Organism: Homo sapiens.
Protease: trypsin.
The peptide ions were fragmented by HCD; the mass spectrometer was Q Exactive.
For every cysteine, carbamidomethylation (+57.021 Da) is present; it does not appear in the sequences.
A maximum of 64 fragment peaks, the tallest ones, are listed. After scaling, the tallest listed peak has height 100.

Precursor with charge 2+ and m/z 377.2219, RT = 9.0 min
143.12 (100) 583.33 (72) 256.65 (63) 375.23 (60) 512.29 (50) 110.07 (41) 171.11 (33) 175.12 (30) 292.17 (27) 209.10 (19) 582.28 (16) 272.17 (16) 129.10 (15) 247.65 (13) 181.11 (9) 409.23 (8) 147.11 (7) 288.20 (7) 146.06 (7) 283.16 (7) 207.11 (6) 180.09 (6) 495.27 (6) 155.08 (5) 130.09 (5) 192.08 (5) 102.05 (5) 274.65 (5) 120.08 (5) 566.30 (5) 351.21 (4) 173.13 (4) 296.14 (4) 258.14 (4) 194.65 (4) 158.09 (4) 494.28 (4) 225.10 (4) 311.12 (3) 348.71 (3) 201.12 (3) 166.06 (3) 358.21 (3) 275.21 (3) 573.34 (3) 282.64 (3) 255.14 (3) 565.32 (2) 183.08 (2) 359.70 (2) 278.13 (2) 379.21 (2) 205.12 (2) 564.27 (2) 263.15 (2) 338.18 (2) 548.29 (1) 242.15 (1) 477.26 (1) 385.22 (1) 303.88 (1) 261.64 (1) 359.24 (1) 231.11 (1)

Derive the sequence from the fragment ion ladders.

Taking the precursor at m/z 377.2219 with its charge of 2+, we get a neutral mass of 752.429 Da.

y-ion ladder, read starting at the C-terminus, from H2O plus a proton (19.018):
y1 175.12: +156.10 = R
y2 288.20: +113.08 = L/I
y3 375.23: +87.03 = S
y4 512.29: +137.06 = H
y5 583.33: +71.04 = A
Spacing between the final y ion and MH+: 170.11 = a gap that fits A + V, or G + L/I (order open)

b series, reading in from the N-terminus, initial value a proton (1.007):
b2 171.11: +170.10 = a gap that fits A + V, or G + L/I (order open)
b3 242.15: +71.04 = A
b4 379.21: +137.06 = H
Mass difference, last b ion to MH+ minus H2O: 356.22 = a gap (residues unknown)

What the steps support is [170.10]AHSLR; they leave the rest open. I and L are not distinguished.

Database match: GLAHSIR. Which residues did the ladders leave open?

170.10 Da is GL, whose residues add up to 170.106.
Peptide mass: 752.429 Da (calculated).

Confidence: 0.99
Fragment annotation: H immonium 110.07, a2 143.12, y1-NH3 158.09, b2 171.11, internal SI-CO 173.13, y1 175.12, internal AH-CO 181.11, internal SI 201.12, internal AH 209.10, internal HS 225.10, b3 242.15, y4-H2O++ 247.65, y4++ 256.65, internal AHS-H2O 278.13, y5-H2O++ 283.16, y2 288.20, y5++ 292.17, internal AHS 296.14, internal HSI 338.18, y6++ 348.71, a4 351.21, y3-NH3 358.21, y3 375.23, b4 379.21, y4-H2O 494.28, y4-NH3 495.27, y4 512.29, y5-H2O 565.32, y5-NH3 566.30, y5 583.33